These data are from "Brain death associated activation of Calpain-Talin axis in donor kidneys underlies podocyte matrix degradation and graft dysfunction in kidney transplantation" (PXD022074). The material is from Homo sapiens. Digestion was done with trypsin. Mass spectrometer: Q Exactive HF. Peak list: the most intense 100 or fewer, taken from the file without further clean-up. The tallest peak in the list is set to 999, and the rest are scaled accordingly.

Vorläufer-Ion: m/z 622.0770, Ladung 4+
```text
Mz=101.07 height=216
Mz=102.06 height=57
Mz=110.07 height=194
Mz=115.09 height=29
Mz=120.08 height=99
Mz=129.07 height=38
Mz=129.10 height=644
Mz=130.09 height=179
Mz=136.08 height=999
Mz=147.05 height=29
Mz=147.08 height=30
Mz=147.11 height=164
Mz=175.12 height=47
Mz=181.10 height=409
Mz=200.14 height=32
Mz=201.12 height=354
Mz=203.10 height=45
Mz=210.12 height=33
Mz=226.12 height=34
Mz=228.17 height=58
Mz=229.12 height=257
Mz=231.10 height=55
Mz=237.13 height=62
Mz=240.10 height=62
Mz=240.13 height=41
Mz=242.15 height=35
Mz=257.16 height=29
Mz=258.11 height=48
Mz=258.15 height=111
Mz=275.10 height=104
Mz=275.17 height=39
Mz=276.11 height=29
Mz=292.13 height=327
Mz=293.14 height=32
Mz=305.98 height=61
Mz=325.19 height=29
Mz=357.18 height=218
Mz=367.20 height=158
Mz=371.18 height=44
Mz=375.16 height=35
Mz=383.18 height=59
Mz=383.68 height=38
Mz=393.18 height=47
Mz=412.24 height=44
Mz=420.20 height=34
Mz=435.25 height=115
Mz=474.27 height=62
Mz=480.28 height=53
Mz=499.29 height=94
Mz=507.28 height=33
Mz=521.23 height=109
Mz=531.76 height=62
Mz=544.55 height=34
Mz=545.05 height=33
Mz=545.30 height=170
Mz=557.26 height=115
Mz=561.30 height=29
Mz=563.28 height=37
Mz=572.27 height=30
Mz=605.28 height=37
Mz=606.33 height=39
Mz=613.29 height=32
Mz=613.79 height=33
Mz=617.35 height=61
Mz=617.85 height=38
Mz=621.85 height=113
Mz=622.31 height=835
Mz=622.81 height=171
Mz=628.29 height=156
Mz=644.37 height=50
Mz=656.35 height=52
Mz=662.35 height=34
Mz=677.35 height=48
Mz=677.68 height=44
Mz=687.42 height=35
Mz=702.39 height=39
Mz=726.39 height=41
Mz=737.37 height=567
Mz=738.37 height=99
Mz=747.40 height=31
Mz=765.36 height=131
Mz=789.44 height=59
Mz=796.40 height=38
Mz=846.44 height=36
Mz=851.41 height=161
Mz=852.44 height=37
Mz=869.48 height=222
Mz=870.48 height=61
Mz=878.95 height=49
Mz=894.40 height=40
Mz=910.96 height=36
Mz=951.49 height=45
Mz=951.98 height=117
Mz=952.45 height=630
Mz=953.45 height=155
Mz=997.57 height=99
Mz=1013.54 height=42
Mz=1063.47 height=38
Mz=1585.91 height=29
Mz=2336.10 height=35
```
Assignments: 147.11 [y1], 275.17 [y2], 474.27 [y4], 545.30 [y5], 644.37 [y6], 869.48 [y8], 435.25 [y8^2], 997.57 [y9], 499.29 [y9^2], 617.35 [y11^2], 951.49 [y17^2], 677.35 [y18^3], 229.12 [b2], 357.18 [b3], 846.44 [b7], 129.10 [y1-H2O], 130.09 [y1-NH3], 257.16 [y2-H2O], 258.15 [y2-NH3], 201.12 [a2], 242.15 [internal VAA], 325.19 [internal PQV], 101.07 [imm. Q], 102.06 [imm. E], 110.07 [imm. H], 120.08 [imm. F], 677.68 [y18^3+i], 870.48 [y8+i]
Likeliest peptide: VEQVKFDATSM[Oxidation]HVKPQVAAQQK
ID confidence: 99%
Chemical formula: C108H177N31O34S
Monoisotopic mass: 2484.2795 Da
Mass error: -0.2 ppm
Matched intensity: 33%
Cleavages seen: 13 of 21
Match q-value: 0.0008
Protein match: Villin-1 (VIL1, P09327)
Observed mass: 2484.279 Da